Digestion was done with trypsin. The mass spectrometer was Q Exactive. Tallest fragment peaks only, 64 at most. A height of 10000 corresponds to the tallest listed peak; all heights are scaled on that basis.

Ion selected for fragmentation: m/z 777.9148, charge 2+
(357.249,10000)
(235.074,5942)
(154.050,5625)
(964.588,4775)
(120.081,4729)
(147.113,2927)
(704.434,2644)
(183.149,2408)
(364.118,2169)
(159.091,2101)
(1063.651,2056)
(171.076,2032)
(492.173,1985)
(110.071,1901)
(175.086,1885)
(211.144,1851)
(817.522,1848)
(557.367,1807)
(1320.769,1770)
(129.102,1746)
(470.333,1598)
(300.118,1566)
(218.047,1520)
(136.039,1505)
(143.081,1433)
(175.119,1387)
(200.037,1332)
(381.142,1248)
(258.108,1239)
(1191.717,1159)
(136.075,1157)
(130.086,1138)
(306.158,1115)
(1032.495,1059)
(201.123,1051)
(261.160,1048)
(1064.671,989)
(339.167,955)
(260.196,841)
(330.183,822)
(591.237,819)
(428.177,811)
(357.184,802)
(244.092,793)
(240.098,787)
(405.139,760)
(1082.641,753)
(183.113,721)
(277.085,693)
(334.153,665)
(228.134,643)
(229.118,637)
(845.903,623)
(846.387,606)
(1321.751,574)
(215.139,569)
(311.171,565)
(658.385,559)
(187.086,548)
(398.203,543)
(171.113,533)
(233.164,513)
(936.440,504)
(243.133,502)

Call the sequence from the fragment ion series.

The precursor is at m/z 777.9148, its charge is 2+, and its neutral mass is 1553.815 Da.

y-ion series, C-terminus onward, starting at 19.018 (water plus a proton):
y1 147.113: +128.095 = K
y2 260.196: +113.083 = L/I
y3 357.249: +97.053 = P
y4 470.333: +113.084 = L/I
y5 557.367: +87.034 = S
y6 704.434: +147.067 = F
y7 817.522: +113.088 = L/I
y8 964.588: +147.066 = F
y9 1063.651: +99.063 = V
y10 1191.717: +128.066 = Q
y11 1320.769: +129.052 = E
Subtracting the last y ion from MH+: 234.05 = a gap that could be M(+15.99) + S

The b series goes from the N-terminus, and its starting value is a proton (1.007):
b2 235.074: +234.067 = a gap that could be M(+15.99) + S
b3 364.118: +129.044 = E
b4 492.173: +128.055 = Q
b5 591.237: +99.064 = V

Reading, N- to C-terminus: {234.067}EQVFLFSLPLK (unresolved stretches are given as masses). Mass does not tell L from I, so L stands for either.

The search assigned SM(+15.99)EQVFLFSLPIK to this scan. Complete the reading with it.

Gap 234.067 -> SM(+15.99) (234.067)
The peptide's calculated mass is 1553.816 Da.

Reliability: 99%
Ions assigned:
m/z 120.081: F immonium
m/z 129.102: y1-H2O
m/z 130.086: y1-NH3
m/z 147.113: y1
m/z 171.076: b2-CH4SO
m/z 183.113: int. SL-H2O
m/z 183.149: int. LP-CO
m/z 201.123: int. SL
m/z 211.144: int. LP
m/z 228.134: int. QV
m/z 233.164: int. FL-CO
m/z 235.074: b2
m/z 240.098: int. EQ-H2O
m/z 258.108: int. EQ
m/z 260.196: y2
m/z 261.160: int. FL
m/z 277.085: int. M(+15.99)E
m/z 300.118: b3-CH4SO
m/z 357.249: y3
m/z 364.118: b3
m/z 428.177: b4-CH4SO
m/z 470.333: y4
m/z 492.173: b4
m/z 557.367: y5
m/z 591.237: b5
m/z 704.434: y6
m/z 817.522: y7
m/z 964.588: y8
m/z 1063.651: y9
m/z 1191.717: y10
m/z 1320.769: y11